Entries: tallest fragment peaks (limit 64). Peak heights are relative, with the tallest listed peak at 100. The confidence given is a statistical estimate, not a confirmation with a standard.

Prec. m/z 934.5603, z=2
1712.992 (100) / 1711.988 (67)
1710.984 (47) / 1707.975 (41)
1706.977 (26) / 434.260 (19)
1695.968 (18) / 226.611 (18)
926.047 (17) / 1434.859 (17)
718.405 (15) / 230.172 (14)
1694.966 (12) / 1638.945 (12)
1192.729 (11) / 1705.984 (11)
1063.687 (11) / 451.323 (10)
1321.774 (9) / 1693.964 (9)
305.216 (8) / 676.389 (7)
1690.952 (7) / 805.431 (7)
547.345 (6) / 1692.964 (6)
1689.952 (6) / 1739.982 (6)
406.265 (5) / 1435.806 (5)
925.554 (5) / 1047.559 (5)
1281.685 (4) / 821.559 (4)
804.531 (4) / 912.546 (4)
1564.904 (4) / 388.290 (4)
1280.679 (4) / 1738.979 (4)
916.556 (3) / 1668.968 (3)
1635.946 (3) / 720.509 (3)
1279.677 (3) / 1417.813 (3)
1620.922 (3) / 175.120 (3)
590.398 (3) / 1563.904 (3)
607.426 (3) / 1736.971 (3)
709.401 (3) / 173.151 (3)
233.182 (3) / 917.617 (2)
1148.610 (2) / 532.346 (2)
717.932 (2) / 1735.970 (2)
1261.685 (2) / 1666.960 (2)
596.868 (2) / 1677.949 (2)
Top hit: (+304.21)-ELEEEITLRK(+304.21)
Confidence: 0.99
Elemental formula: C70[13C]14H144N16[15N]4O26 | Precursor error: +8.0 ppm
Assigned peaks:
434.260 → b1
926.047 → precursor-NH3^2
1434.859 → y9
1192.729 → y7
1063.687 → y6
451.323 → y1
1321.774 → y8
305.216 → tag ion
676.389 → b3
805.431 → b4
547.345 → b2
406.265 → a1
925.554 → precursor-H2O^2
1047.559 → b6
821.559 → y4
804.531 → y4-NH3
720.509 → y3
590.398 → y2-NH3
607.426 → y2
709.401 → b9^2
917.617 → y5-NH3
1148.610 → b7
532.346 → y6^2
717.932 → y9^2
1261.685 → b8
596.868 → y7^2

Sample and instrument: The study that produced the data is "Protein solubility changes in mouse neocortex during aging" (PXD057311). Sample origin: Mus musculus. Sample details: run type: fraction series; material: neocortex; fraction: basic pH fraction 54. Digestion of the proteins employed trypsin. The fragmentation method was HCD, and the measurements were made on Orbitrap Exploris 480.